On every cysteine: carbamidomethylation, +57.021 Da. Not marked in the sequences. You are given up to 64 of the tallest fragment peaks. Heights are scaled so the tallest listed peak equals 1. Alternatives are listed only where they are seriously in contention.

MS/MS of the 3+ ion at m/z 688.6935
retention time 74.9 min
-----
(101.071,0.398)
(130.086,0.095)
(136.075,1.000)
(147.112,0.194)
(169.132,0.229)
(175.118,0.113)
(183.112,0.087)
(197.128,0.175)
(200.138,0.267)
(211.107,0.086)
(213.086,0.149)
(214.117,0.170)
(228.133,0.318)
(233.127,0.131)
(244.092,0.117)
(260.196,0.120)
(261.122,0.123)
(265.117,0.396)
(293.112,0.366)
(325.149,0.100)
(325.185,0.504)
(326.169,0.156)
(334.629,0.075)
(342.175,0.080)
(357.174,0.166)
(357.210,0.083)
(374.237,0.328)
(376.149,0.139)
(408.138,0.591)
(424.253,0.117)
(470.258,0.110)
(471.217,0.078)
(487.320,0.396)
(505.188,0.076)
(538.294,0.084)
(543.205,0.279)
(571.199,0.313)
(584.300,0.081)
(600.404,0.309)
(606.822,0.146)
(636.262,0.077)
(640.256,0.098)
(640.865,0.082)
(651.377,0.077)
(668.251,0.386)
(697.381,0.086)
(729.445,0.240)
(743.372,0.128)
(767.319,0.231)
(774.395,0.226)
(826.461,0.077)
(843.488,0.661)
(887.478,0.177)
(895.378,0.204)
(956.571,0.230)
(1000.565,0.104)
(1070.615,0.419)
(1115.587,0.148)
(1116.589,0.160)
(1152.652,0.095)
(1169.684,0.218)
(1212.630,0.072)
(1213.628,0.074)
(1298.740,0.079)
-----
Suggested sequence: YEDYPVQVNLNELLNIK
Estimated confidence: secure
Modifications: none | Molecular formula: C94H146N22O30 | Theoretical neutral mass: 2063.0575 Da | Bonds covered: 15 of 16
Peak annotations:
  101.071 Imm-Q
  130.086 y1-NH3+
  136.075 Imm-Y
  147.112 y1+
  169.132 PV-CO internal
  197.128 PV internal
  200.138 VQ-CO internal
  214.117 VN internal
  228.133 VQ internal
  233.127 YP-CO internal
  244.092 NE internal
  260.196 y2+
  261.122 YP internal
  265.117 a2+
  293.112 b2+
  325.185 PVQ internal
  342.175 QVN internal
  357.174 LNE internal
  357.210 y3-NH3+
  374.237 y3+
  376.149 DYP internal
  408.138 b3+
  424.253 PVQV internal
  470.258 LNEL internal
  471.217 NLNE internal
  487.320 y4+
  505.188 EDYP internal
  538.294 PVQVN internal
  543.205 a4+
  571.199 b4+
  600.404 y5+
  640.256 a5+
  640.865 y11-NH3++
  651.377 PVQVNL internal
  668.251 b5+
  729.445 y6+
  767.319 b6+
  826.461 y7-NH3+
  843.488 y7+
  895.378 b7+
  956.571 y8+
  1070.615 y9+
  1152.652 y10-NH3+
  1169.684 y10+

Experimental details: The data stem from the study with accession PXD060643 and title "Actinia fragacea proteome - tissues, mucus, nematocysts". Sample organism: Actinia fragacea. Conditions of this sample: extract: SDT buffer protein extract, trypsin digest. Digestion: trypsin. Spectrometer: Q Exactive HF.